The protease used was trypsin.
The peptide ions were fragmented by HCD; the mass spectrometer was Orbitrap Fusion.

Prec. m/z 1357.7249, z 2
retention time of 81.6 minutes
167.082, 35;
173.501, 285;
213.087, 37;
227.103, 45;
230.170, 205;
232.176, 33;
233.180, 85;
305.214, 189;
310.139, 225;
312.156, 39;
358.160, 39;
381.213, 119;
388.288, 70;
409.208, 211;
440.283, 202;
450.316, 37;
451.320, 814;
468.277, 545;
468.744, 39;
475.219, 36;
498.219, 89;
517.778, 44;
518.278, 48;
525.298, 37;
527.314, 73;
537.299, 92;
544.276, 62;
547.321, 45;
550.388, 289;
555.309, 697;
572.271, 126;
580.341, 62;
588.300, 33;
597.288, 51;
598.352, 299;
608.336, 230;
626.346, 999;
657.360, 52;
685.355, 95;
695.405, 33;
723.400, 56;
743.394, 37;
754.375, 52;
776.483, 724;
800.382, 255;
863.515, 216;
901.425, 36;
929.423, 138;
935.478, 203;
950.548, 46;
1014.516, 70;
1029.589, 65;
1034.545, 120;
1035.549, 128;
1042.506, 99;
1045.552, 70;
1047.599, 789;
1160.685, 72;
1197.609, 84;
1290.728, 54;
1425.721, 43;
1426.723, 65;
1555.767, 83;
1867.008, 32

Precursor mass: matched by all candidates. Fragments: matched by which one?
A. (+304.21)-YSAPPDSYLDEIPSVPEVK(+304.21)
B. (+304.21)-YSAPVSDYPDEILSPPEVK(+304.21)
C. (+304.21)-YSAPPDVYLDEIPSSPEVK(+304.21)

Final answer: C, (+304.21)-YSAPPDVYLDEIPSSPEVK(+304.21).

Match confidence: very strong, 99%
Identified fragments: 213.09 is internal PD | 227.10 is internal PE | 305.21 is cleaved tag | 310.14 is internal PPD | 312.16 is internal PDV | 358.16 is internal LDE | 409.21 is internal PPDV | 440.28 is a1 | 451.32 is y1 | 468.28 is b1 | 475.22 is internal PDVY | 498.22 is internal PSSPE | 527.31 is a2 | 537.30 is b2-H2O | 550.39 is y2 | 555.31 is b2 | 572.27 is internal PPDVY | 588.30 is internal PDVYL | 597.29 is internal PSSPEV | 598.35 is a3 | 608.34 is b3-H2O | 626.35 is b3 | 685.36 is internal PPDVYL | 695.41 is a4 | 723.40 is b4 | 776.48 is y4 | 863.52 is y5 | 935.48 is b6 | 950.55 is y6 | 1029.59 is y7-H2O | 1034.55 is b7 | 1035.55 is b7+i | 1047.60 is y7 | 1160.69 is y8 | 1197.61 is b8 | 1425.72 is b10 | 1426.72 is b10+i